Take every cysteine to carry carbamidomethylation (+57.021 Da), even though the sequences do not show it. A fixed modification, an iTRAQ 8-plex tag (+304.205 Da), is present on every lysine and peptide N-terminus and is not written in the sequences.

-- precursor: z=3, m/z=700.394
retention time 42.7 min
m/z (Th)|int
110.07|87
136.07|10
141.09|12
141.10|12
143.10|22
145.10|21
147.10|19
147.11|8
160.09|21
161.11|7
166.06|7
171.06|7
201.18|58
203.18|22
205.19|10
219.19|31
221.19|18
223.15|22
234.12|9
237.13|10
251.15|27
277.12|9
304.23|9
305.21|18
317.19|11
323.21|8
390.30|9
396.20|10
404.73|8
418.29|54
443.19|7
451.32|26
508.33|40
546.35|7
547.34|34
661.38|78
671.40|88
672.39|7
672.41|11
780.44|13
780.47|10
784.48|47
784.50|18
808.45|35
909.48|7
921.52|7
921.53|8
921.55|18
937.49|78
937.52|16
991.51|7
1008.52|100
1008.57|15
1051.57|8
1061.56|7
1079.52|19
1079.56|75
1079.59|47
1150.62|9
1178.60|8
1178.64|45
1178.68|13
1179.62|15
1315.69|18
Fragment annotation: imm H at 110.07, imm Y at 136.07, internal-HL-CO at 223.15, internal-VH at 237.13, internal-HL at 251.15, internal-FE at 277.12, whole tag at 305.21, a1 at 390.30, b1 at 418.29, y1 at 451.32, y2 at 508.33, b2 at 547.34, b3 at 661.38, y3 at 671.40, y4 at 784.48, b4 at 808.45, y5 at 921.53, b5 at 937.49, b6-NH3 at 991.51, b6 at 1008.52, a7 at 1051.57, b7-H2O at 1061.56, b7 at 1079.56, b8 at 1178.64, b9 at 1315.69
What it could be:
1. LENFEAAVHLYGK [99%]
Mods: only the fixed ones
Explained intensity: 62%
Backbone bonds with an ion: 12 of 12
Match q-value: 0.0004

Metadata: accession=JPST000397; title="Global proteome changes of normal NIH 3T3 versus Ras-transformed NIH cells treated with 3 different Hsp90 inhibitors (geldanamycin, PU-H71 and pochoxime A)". Sampled organism(s): Mus musculus. Sample conditions: material: cultured fibroblast cells; time: 24 h treatment; medium: DMEM with 10% fetal bovine serum; mixed in run: normal NIH-3T3 and Ras-transformed NIH-3T3 cells treated with vehicle (DMSO), geldanamycin, PU-H71 or pochoxime A. The proteins underwent trypsin digestion. Spectra were acquired on TripleTOF 5600.